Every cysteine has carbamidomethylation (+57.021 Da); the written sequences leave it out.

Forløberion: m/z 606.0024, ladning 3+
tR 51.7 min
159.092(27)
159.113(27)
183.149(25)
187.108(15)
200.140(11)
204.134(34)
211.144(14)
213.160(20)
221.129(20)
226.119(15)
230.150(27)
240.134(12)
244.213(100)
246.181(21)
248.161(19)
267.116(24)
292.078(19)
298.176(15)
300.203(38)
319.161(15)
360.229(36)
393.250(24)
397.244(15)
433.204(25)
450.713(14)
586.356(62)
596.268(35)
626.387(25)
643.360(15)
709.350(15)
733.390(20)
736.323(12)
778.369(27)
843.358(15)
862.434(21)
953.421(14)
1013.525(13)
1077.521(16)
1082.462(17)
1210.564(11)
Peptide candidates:
1) TKPISVLSQEM[Oxidation]PQLTK 90%
Mods: oxidation on M11
Molecular formula: C79H138N20O26S
Intensity explained: 25%
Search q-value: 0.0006
Taxon: Entamoeba histolytica
Precursor neutral mass: 1814.985 Da
Residues whose order the peaks leave open: T1-K2, P3-V6, S8-Q9, P12-L14, T15-K16
Peak labels:
159.092(27) (?)
159.113(27) (?)
183.149(25) (?)
187.108(15) (?)
200.140(11) (?)
204.134(34) (?)
211.144(14) (?)
213.160(20) (?)
221.129(20) (?)
226.119(15) (?)
230.150(27) (b2)
240.134(12) (?)
244.213(100) (?)
246.181(21) (?)
248.161(19) (y2)
267.116(24) (?)
292.078(19) (?)
298.176(15) (int(PIS))
300.203(38) (?)
319.161(15) (?)
360.229(36) (?)
393.250(24) (?)
397.244(15) (int(PISV))
433.204(25) (?)
450.713(14) (?)
586.356(62) (y5)
596.268(35) (?)
626.387(25) (b6)
643.360(15) (?)
709.350(15) (?)
733.390(20) (y6)
736.323(12) (?)
778.369(27) (?)
843.358(15) (?)
862.434(21) (y7)
953.421(14) (?)
1013.525(13) (y9-64)
1077.521(16) (y9)
1082.462(17) (?)
1210.564(11) (?)
Probable second peptide in the scan: MCWEKEDELYNDGK, 3+, precursor 606.26. Ions: y2 204.134, b2 292.078, y3 319.161, y4 433.204, y5 596.268, y6 709.350, y8 953.421, y9 1082.462, y10 1210.564

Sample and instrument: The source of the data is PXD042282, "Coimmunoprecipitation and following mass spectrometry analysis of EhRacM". The sample analysed here came from Entamoeba histolytica HM-1:IMSS. Experimental condition: strain: HM-1:IMSS; material: trophozoites; genotype: empty vector (pEhEx-HA mock); treatment: DSP crosslinking; medium: BIS medium; extract: anti-HA co-immunoprecipitation eluate. Cleavage enzyme: trypsin. Tandem mass spectra were obtained on Orbitrap Fusion Lumos.